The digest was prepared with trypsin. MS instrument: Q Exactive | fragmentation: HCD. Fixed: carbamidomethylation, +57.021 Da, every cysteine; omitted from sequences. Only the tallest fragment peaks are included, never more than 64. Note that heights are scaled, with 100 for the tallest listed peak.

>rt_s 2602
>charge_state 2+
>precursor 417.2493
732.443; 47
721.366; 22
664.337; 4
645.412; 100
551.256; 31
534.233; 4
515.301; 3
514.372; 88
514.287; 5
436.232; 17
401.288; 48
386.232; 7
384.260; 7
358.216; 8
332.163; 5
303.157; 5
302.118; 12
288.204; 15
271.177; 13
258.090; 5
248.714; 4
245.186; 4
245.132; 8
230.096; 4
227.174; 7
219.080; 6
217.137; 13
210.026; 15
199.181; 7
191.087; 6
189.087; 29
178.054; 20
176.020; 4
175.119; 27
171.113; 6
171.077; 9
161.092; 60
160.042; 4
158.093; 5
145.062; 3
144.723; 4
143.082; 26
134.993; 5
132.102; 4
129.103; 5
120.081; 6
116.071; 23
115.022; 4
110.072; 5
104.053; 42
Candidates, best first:
1. TSMLILR	very strong, 99%
Mods: none
Mass error: -0.0 ppm
Matched intensity: 69%
Measured neutral mass: 832.484 Da
Ion assignments:
| m/z | ion |
|---|---|
| 104.053 | imm. M |
| 158.093 | y1-NH3 |
| 161.092 | a2 |
| 171.077 | b2-H2O |
| 175.119 | y1 |
| 189.087 | b2 |
| 191.087 | internal-SM-CO |
| 199.181 | internal-LI-CO |
| 217.137 | internal-ML-CO |
| 219.080 | internal-SM |
| 227.174 | internal-LI |
| 245.132 | internal-ML |
| 271.177 | y2-NH3 |
| 288.204 | y2 |
| 302.118 | b3-H2O |
| 332.163 | internal-SML |
| 358.216 | y6-NH3 2+ |
| 384.260 | y3-NH3 |
| 401.288 | y3 |
| 514.372 | y4 |
| 645.412 | y5 |
| 732.443 | y6 |